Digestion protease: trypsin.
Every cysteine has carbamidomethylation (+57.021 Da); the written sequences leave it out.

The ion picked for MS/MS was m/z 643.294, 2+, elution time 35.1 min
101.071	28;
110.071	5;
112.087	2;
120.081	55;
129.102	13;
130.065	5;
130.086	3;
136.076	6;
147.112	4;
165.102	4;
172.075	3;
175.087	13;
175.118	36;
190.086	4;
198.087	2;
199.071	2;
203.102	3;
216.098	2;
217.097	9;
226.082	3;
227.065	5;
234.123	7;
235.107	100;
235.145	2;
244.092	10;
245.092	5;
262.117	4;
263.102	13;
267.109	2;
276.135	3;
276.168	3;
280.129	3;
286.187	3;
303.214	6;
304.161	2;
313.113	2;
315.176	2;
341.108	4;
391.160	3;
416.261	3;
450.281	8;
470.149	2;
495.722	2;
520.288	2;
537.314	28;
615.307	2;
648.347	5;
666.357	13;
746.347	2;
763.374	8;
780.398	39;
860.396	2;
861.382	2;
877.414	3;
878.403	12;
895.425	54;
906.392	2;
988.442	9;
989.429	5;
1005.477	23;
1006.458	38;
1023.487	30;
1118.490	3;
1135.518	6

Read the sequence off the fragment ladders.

Neutral precursor mass: 1284.573 Da, from m/z 643.294 at charge 2+.

Starting from water plus a proton (19.018), the y series reads from the C-terminus:
y1 175.118: +156.100 = R
y2 303.214: +128.096 = K
y3 450.281: +147.067 = F
y4 537.314: +87.033 = S
y5 666.357: +129.043 = E
y6 780.398: +114.041 = N
y7 895.425: +115.027 = D
y8 1023.487: +128.062 = Q
Between the last y ion and the whole peptide (MH+): 262.09 = maybe D + F, or M + M; order not shown

For the b series, read from the N-terminus and start from a proton (1.007):
b2 263.102: +262.095 = maybe D + F, or M + M; order not shown
b3 391.160: +128.058 = Q

Sequence with mass gaps: [gap 262.095]QDNESFKR.

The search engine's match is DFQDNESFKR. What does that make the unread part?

Gap 262.095 -> DF (262.095)
Whole peptide: calculated 1284.573 Da, measured 1284.573.

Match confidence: 99%
Annotation:
175.118: y1
303.214: y2
450.281: y3
537.314: y4
666.357: y5
780.398: y6
895.425: y7
1023.487: y8
263.102: b2
391.160: b3
286.187: y2-NH3
520.288: y4-NH3
648.347: y5-H2O
763.374: y6-NH3
877.414: y7-H2O
878.403: y7-NH3
1005.477: y8-H2O
1006.458: y8-NH3
245.092: b2-H2O
235.107: a2
216.098: internal QD-CO
244.092: internal QD
276.135: internal FQ
276.168: internal FK
101.071: imm. Q
112.087: imm. R-NH3
120.081: imm. F